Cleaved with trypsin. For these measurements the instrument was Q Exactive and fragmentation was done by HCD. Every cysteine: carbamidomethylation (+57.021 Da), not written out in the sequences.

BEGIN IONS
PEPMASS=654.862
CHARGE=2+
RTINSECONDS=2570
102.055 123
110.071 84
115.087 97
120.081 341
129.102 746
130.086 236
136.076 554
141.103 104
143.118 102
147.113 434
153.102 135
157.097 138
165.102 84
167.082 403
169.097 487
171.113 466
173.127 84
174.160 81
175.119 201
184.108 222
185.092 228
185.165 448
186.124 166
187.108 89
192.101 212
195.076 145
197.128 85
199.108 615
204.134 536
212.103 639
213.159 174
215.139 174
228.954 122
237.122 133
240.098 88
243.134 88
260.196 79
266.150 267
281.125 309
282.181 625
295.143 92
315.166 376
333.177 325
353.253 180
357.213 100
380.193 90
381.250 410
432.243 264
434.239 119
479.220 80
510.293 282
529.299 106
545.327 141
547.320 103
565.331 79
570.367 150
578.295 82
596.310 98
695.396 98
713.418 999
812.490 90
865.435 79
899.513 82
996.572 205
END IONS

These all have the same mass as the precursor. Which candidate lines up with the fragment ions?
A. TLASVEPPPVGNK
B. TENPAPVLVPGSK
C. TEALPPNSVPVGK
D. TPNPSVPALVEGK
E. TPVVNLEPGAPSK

D; TPNPSVPALVEGK.

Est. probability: 99%
Fragment annotation:
147.11	y1
204.13	y2
333.18	y3
432.24	y4
545.33	y5
713.42	y7
357.21	y7^2
812.49	y8
899.51	y9
996.57	y10
199.11	b2
596.31	b6
129.10	y1-H2O
130.09	y1-NH3
186.12	y2-H2O
187.11	y2-NH3
315.17	y3-H2O
295.14	b3-H2O
479.22	b5-H2O
578.30	b6-H2O
171.11	a2
282.18	internal PAL
381.25	internal VPAL
510.29	internal PALVE
565.33	internal PSVPAL
102.06	imm. E